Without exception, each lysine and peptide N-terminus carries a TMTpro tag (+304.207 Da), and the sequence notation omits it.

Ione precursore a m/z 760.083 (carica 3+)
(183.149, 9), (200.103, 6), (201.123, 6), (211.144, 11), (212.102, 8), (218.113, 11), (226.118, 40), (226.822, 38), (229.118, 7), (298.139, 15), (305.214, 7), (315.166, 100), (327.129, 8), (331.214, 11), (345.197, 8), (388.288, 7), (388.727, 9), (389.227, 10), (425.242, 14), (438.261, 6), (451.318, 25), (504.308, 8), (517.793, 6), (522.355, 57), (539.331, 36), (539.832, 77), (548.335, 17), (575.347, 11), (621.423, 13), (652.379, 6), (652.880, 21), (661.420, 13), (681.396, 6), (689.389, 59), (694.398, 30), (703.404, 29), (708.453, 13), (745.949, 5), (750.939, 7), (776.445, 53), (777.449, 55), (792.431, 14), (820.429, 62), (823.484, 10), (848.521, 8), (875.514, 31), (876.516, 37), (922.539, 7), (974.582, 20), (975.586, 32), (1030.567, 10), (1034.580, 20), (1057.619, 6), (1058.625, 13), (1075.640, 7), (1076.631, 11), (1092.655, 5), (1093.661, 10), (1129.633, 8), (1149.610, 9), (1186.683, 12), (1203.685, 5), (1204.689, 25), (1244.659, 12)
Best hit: GAAAGGMPLVDPNDSVAK (very strong)
Modified residues: only the fixed ones | Chemical formula: C86[13C]14H166N22[15N]4O31S | Calculated mass: 2277.2284 Da | Explained intensity: 28% | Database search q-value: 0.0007 | Protein match: High-potential iron-sulfur protein (Bd1802, Q6MM43) | Taxon: Bdellovibrio bacteriovorus | Peptide ends: one end was not made by the enzyme | Order taken from the database: G1-A3, P8-L9, P12-N13
Labelled peaks: {"y1": 451.318, "y2": 522.355, "y3": 621.423, "y4": 708.453, "y5": 823.484, "y7": 1034.580, "y7^2": 517.793, "y8": 1149.610, "b3": 504.308, "b4": 575.347, "b6": 689.389, "b7": 820.429, "b9": 1030.567, "b10": 1129.633, "b11": 1244.659, "a7": 792.431, "internal AAG": 200.103, "internal DPN": 327.129, "whole tag": 305.214}

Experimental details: Digestion protease: trypsin. The data come from Orbitrap Fusion Lumos.